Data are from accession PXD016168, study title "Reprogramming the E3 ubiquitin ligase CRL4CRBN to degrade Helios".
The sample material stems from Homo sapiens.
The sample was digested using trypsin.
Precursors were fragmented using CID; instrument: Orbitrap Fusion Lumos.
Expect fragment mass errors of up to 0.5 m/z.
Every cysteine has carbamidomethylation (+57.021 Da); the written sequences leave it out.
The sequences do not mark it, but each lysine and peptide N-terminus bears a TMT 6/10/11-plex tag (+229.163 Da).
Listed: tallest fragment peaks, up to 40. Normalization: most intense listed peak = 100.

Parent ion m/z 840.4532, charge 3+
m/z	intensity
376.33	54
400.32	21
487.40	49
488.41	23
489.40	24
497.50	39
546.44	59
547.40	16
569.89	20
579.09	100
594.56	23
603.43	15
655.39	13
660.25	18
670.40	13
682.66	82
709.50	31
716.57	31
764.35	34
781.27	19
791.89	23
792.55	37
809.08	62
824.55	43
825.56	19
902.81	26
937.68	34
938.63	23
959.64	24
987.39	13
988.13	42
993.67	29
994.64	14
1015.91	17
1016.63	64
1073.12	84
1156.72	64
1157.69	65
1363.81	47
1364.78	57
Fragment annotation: y1 +K at 376.33 | y2 +L at 489.40 | y3 +G at 546.44 | y4 +Y at 709.50 | y5 +D at 824.55 | y6 +L at 937.68 | y10 at 1363.81 | y10++ at 682.66 | y11++ +Y at 764.35 | b2 +VA at 400.32 | b3 +S at 487.40 | b9 at 993.67 | b10 +Y at 1156.72 | b10++ at 579.09 | b14++ at 791.89 | b17++ +LDY at 987.39 | b18++ +G at 1015.91 | y16-H2O++ at 959.64 | b10-H2O++ at 569.89 | y3 isotope at 547.40 | y6 isotope at 938.63 | b9 isotope at 994.64
Possible peptides: {"VASPPSGPAYPDDVLDYGLK": "99%"}
PTMs: only the fixed ones
Theoretical neutral mass: 2518.3361 Da
Mass error: +0.7 ppm
Share of listed intensity explained: 56%
Bonds covered: 10 of 19
Source protein: Nuclear factor of activated T-cells, cytoplasmic 2 (NFATC2, Q13469)
Species: Homo sapiens
Stretches of unproven order: V1-A2, P4-A9, P11-V14